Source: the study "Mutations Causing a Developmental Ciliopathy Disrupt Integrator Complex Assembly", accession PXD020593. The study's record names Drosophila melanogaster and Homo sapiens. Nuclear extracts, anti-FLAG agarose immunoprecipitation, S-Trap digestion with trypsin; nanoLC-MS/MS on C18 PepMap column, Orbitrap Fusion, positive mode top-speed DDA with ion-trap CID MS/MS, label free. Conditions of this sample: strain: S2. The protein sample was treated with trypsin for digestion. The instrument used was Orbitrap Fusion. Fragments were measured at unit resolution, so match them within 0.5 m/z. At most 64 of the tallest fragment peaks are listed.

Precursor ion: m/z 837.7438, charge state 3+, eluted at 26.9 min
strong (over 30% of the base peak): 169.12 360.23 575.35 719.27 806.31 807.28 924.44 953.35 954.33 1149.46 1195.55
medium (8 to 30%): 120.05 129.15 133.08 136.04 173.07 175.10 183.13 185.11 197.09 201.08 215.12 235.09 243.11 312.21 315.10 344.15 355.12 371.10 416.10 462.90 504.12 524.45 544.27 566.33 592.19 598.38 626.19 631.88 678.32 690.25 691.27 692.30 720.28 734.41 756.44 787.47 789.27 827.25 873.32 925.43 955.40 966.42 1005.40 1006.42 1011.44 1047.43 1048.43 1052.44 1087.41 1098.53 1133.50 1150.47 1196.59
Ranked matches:
#1 LEDPHVLNEVTDPVFSPTC(cam)SVR (0.90)
Calculated mass: 2510.2111 Da
Error: -0.6 ppm
Backbone bonds with an ion: 10 of 21
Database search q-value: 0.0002
Neutral mass: 2510.210 Da
Stretches of unproven order: L1-E2, D3-H5, L7-E9, V10-D12, P17-V21
Peak labels: imm(F) = 120.05 | y1 = 175.10 | a2 = 215.12 | b2 = 243.11 | y3-17 = 344.15 | y6^2 = 360.23 | y4-17 = 504.12 | b9^2 = 524.45 | y10^2 = 575.35 | b5 = 592.19 | b6 = 691.27 | y6 = 719.27 | y6 iso1 = 720.28 | y7-17 = 789.27 | y7 = 806.31 | y7 iso1 = 807.28 | y8 = 953.35 | y8 iso1 = 954.33 | b9 = 1047.43 | b9 iso1 = 1048.43 | y9 = 1052.44 | y10 = 1149.46 | y10 iso1 = 1150.47